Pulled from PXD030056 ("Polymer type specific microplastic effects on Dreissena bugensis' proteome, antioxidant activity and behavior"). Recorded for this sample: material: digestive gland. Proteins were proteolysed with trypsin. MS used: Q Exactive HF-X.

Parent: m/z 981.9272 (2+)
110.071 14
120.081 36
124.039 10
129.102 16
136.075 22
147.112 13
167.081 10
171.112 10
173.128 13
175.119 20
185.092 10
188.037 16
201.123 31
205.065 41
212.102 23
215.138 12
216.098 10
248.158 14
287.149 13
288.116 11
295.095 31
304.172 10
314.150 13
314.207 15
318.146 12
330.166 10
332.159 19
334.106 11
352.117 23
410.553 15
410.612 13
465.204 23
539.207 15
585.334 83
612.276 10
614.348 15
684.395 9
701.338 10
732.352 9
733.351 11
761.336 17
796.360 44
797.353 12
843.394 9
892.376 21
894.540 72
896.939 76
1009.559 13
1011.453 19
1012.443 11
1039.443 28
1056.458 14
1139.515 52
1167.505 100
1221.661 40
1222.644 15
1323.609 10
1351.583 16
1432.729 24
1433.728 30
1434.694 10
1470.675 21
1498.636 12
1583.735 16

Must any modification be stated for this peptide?
Yes, the peptide has carbamidomethylation on C3 and oxidation on M15.

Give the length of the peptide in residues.
Length: 16 residues.

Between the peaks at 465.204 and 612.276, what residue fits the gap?
The residue mass of phenylalanine (F) is 147.068, which matches the gap of 147.072.

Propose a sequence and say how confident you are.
{"FRC(+57.02)PEAMFQPSFLGM(+15.99)E": "99%"}

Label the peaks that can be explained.
imm. F: 120.081
b2-NH3+: 287.149
y3-CH4SO+: 288.116
y2+: 295.095
b2+: 304.172
int PSF-H2O: 314.150
int LGM(+15.99): 318.146
int PSF: 332.159
y3-H2O+: 334.106
y3+: 352.117
y4+: 465.204
y5+: 612.276
y7-CH4SO+: 732.352
b6+: 761.336
y7+: 796.360
b7+: 892.376
a8+: 1011.453
b8+: 1039.443
a9+: 1139.515
b9+: 1167.505
b11+: 1351.583
b12+: 1498.636

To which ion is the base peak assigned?
That's b9+ at m/z 1167.505, in other words the first 9 residues (FRCPEAMFQ), charge 1+.

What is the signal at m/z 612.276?
The signal at m/z 612.276 is annotated y5+: the last 5 residues (FLGME), charge 1+.

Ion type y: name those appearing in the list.
y2, y3, y4, y5 and y7.